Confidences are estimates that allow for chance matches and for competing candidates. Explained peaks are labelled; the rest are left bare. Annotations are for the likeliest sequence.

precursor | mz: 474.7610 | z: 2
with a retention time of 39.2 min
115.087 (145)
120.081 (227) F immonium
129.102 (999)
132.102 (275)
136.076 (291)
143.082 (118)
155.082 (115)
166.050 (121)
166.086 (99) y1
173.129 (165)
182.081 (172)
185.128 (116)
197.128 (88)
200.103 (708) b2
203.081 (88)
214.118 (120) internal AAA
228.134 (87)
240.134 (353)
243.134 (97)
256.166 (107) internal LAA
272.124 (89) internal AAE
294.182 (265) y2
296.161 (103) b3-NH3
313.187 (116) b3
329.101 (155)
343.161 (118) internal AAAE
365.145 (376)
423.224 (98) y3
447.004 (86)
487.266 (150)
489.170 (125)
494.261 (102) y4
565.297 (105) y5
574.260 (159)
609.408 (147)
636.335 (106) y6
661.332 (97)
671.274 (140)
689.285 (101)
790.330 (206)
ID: AQLAAAEKF
Estimated probability: 99%
Chemical formula: C43H69N11O13; Calculated mass: 947.5076 Da; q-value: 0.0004; Observed mass: 947.507 Da; Order not shown by the fragments: A1-Q2

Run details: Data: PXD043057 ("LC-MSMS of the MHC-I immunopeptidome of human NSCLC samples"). Species sampled: Homo sapiens. The sample: material: lung tumor tissue; clinical group: non-small cell lung carcinoma; extract: MHC class I immunoprecipitation (W6/32), eluted peptides. The peptides were analyzed without enzymatic digestion. Instrument | orbitrap.